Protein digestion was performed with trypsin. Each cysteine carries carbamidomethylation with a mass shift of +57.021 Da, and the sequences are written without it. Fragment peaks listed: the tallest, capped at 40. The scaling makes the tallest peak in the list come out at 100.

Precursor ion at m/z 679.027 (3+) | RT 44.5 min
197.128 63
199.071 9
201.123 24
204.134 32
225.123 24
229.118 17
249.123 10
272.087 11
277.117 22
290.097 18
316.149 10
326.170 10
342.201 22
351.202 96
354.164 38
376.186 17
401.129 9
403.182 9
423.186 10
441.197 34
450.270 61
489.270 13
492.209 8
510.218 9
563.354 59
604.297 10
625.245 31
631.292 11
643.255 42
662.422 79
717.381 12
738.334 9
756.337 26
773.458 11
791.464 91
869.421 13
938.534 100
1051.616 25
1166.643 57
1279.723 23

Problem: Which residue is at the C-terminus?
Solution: Lysine, symbol K.

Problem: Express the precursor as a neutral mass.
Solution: 2034.059 Da; that is (m/z − 1.00728) times 3.

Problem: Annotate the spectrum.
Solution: y2 (204.134), y3 (351.202), y4 (450.270), y5 (563.354), y6 (662.422), y7 (791.464), y8 (938.534), y9 (1051.616), y10 (1166.643), y11 (1279.723), b2 (225.123), b3 (354.164), b4 (441.197), b6 (643.255), b7 (756.337), b8 (869.421), y7-H2O (773.458), b4-H2O (423.186), b5-H2O (510.218), b6-H2O (625.245), b7-H2O (738.334), a2 (197.128), a3 (326.170), int(DL-CO) (201.123), int(DL) (229.118), int(FE-CO) (249.123), int(SSD-H2O) (272.087), int(FE) (277.117), int(SSD) (290.097), int(SDL) (316.149), int(DLL) (342.201), int(DLF) (376.186), int(SSDL) (403.182), int(LDLF) (489.270)

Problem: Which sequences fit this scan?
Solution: (pyro)-QLESSDLLDLFEVLVFGK - secure, 99%

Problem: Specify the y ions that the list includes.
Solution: y2, y3, y4, y5, y6, y7, y8, y9, y10 and y11.

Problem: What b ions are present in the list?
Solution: b2, b3, b4, b6, b7 and b8.

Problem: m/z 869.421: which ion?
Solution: m/z 869.421 is b8: the first 8 residues (QLESSDLL), charge 1+.

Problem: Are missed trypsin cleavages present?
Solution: Count: 0.